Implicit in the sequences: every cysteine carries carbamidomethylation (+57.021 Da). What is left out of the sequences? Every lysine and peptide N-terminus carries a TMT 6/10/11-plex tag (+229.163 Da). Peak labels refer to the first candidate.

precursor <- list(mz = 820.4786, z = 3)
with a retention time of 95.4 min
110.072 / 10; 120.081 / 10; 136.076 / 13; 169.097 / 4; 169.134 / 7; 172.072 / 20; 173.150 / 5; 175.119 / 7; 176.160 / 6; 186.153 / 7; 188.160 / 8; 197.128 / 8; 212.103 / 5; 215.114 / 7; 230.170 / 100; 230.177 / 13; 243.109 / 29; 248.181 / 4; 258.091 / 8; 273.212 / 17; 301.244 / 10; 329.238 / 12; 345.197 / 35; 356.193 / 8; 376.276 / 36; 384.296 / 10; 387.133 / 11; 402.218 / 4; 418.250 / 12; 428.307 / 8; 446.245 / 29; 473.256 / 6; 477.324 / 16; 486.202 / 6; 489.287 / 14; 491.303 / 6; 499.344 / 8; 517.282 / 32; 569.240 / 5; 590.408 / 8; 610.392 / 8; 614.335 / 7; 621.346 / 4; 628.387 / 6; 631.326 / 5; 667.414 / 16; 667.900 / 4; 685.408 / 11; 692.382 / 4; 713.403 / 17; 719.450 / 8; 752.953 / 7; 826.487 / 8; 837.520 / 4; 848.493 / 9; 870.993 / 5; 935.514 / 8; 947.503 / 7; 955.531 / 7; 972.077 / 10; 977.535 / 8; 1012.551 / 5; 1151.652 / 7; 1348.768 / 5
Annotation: {"376.276": "y1 +K", "477.324": "y2 +T", "590.408": "y3 +I", "719.450": "y4 +E", "848.493": "y5 +E", "977.535": "y6 +E", "667.900": "y7^2+ +K", "752.953": "y9^2+ +GL", "972.077": "y13^2+", "345.197": "b1 +D", "446.245": "b2 +T", "517.282": "b3 +A", "614.335": "b4 +P", "713.403": "b5 +V", "826.487": "b6 +L", "955.531": "b7 +E", "1012.551": "b8 +G", "870.993": "b12^2+", "935.514": "b13^2+ +E", "418.250": "a2", "489.287": "a3", "685.408": "a5", "230.170": "whole tag"}
Rank 1: DTAPVLEGLKEEEITK
How sure: 0.99
PTMs: only the fixed ones | Explained intensity: 53% | Bond coverage: 15 of 15 | Protein match: Mitochondrial proton/calcium exchanger protein (LETM1, O95202) | Location: 527-542 | Taxon: Homo sapiens | Order not shown by the fragments: none

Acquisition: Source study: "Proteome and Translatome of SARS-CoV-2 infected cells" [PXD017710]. Species: Homo sapiens. The sample: run type: fraction series; material: cells; fraction: 3. For digestion, trypsin was used. MS instrument: Q Exactive HF | fragmentation: HCD.